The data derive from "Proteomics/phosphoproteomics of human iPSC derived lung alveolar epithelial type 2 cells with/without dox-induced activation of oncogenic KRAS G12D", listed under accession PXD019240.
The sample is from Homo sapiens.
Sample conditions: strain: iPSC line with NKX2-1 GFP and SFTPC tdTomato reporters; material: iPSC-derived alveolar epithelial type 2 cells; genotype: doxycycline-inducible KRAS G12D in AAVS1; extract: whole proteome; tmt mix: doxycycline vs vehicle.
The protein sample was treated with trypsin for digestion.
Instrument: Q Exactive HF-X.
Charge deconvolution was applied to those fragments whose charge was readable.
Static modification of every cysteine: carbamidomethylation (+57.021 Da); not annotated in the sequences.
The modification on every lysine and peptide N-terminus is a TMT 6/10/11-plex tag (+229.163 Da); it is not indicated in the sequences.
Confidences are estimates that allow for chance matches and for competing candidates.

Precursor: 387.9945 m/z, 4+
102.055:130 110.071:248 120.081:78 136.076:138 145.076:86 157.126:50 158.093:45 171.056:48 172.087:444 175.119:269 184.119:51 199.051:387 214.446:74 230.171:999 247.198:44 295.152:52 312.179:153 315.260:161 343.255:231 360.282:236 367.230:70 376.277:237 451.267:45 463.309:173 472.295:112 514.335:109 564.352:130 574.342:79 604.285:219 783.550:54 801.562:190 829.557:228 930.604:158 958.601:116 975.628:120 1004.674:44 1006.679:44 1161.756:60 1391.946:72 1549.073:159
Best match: IEKEQSK
Confidence: very high
Other contenders: none
Chemical formula: C60[13C]12H124N13[15N]3O20; Precursor mass error: -0.2 ppm; Share of listed intensity explained: 44%; Observed mass: 1547.949 Da
Assignments:
m/z 102.055: immonium E
m/z 230.171: cleaved tag
m/z 315.260: a1
m/z 343.255: b1
m/z 376.277: y1
m/z 463.309: y2
m/z 472.295: b2
m/z 574.342: y3-NH3
m/z 801.562: a3
m/z 829.557: b3
m/z 930.604: a4
m/z 958.601: b4